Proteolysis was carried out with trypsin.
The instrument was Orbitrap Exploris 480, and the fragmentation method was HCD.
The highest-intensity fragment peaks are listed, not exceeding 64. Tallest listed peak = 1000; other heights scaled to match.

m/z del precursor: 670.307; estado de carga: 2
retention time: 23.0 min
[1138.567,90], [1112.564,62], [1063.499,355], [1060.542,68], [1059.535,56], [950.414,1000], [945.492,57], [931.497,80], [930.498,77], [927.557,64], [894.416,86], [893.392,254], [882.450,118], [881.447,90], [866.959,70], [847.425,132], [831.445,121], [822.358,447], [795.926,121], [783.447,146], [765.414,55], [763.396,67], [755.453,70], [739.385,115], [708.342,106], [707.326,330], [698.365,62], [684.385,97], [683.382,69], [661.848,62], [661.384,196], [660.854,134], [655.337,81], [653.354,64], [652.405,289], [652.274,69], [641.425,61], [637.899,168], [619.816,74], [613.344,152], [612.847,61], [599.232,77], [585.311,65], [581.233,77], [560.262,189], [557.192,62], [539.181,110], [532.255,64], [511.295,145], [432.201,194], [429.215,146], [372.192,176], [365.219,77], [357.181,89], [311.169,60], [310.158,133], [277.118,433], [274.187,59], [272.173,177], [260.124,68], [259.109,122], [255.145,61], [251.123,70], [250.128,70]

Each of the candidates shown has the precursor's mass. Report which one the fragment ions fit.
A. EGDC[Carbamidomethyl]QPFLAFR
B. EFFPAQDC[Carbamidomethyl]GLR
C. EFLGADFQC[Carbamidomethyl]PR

C; EFLGADFQC[Carbamidomethyl]PR. b and y ion matches: 0 for A, 3 for B and 10 for C.

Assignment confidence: 0.99
Annotated peaks: y(2)-17 = 255.15, b(2)-18 = 259.11, y(2) = 272.17, b(2) = 277.12, b(3)-18 = 372.19, b(4)-18 = 429.22, y(3) = 432.20, y(9)^2 = 532.26, y(4) = 560.26, y(5) = 707.33, y(6) = 822.36, y(7) = 893.39, y(8) = 950.41, y(9) = 1063.50